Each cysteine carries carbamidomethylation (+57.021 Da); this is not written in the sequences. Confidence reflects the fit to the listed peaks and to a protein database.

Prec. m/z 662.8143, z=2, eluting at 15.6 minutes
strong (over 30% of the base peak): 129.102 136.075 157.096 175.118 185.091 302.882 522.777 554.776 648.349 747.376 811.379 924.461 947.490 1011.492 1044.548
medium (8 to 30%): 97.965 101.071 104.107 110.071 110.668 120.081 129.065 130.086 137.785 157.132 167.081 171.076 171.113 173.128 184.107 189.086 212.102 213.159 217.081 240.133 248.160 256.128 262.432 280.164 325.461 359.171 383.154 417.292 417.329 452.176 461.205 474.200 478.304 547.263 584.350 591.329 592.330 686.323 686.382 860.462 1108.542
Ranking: {"TDPSIM(diox)GGM(ox)IVR": "strong"}
PTMs: dioxidation on M6 and oxidation on M9; Matched intensity: 47%; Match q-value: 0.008; Neutral mass: 1323.614 Da
Peak annotations: 175.118 [y1] | 189.086 [a2] | 217.081 [b2] | 383.154 [b4-H2O] | 461.205 [int PSIM(diox)] | 522.777 [y10-CH4SO 2+] | 554.776 [y10 2+] | 584.350 [y6-CH4SO] | 591.329 [y5] | 648.349 [y6] | 747.376 [y7-CH4SO] | 811.379 [y7] | 860.462 [y8-CH4SO] | 924.461 [y8] | 947.490 [y9-CH4SO] | 1011.492 [y9] | 1044.548 [y10-CH4SO] | 1108.542 [y10]

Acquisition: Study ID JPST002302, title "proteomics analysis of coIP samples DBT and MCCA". The sample originates from Mus musculus. The sample: genotype: wild type; treatment: anti-MCCA antibody pull-down. The peptides result from digestion with trypsin. Spectra were recorded on Q Exactive using HCD fragmentation.